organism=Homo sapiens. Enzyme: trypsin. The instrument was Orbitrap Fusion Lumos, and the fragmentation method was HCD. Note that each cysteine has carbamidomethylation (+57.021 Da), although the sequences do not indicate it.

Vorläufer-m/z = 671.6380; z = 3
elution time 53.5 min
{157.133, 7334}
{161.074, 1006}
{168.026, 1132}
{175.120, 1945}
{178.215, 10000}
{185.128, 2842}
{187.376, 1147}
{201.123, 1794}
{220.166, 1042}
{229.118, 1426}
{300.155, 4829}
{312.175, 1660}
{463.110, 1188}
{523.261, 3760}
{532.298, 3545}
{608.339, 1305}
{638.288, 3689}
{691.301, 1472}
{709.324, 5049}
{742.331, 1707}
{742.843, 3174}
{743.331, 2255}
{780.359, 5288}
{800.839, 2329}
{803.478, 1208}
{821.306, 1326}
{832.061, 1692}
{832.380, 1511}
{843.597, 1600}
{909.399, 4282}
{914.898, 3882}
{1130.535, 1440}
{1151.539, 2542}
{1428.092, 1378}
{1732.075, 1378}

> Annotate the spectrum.
y1 = 175.12, y4 = 523.26, y5 = 638.29, y6 = 709.32, y7 = 780.36, y8 = 909.40, y9 = 1151.54, y12^2 = 743.33, y13^2 = 800.84, y15^2 = 914.90, b2 = 185.13, b3 = 300.16, y11-17^2 = 691.30, a2 = 157.13, internal LD-28 = 201.12, internal LD = 229.12

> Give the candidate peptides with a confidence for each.
ALDLDSSCK[GG]EAADGYQR
Match probability: 99%